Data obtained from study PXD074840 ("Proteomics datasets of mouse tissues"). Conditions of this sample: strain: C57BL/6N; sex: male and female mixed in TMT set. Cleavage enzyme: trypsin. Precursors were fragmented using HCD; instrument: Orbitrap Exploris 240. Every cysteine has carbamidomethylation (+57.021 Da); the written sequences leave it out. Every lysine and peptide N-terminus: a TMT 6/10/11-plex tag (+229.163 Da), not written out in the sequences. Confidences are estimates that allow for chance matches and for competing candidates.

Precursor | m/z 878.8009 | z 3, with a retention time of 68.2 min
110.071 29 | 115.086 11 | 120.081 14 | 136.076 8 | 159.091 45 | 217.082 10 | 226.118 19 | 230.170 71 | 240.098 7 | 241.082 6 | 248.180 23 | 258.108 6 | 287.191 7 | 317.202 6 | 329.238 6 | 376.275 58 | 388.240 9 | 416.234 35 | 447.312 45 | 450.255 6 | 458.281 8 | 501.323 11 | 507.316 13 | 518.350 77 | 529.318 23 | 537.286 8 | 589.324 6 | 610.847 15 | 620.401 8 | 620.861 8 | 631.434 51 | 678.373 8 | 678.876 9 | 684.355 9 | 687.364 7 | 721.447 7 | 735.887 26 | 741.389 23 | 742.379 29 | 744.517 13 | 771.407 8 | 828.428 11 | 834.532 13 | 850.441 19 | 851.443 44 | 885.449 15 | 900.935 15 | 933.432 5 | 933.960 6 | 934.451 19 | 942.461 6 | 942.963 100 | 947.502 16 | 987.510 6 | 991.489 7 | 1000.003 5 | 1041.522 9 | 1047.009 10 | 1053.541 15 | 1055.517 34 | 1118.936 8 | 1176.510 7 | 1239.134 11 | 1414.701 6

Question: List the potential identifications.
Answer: GEIPDMNSILDRDDLTIMK
Probability correct: 0.99

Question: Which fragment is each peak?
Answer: 230.170 cleaved tag; 376.275 y1; 416.234 b2; 529.318 b3; 947.502 y14^2; 900.935 b14^2; 1053.541 y16^2; 610.847 y8^2; 507.316 y2; 834.532 y5; 501.323 a3; 388.240 a2; 620.401 y3; 721.447 y4; 287.191 b1; 1414.701 b11

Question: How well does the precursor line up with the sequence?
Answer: Expected m/z 878.8009; deviation -0.1 ppm.

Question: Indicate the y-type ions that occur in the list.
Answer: y1, y2, y3, y4, y5, y8, y14 and y16.

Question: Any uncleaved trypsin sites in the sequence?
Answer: Number missed: 1, directly after R12.

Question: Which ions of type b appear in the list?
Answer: b1, b2, b3, b11 and b14.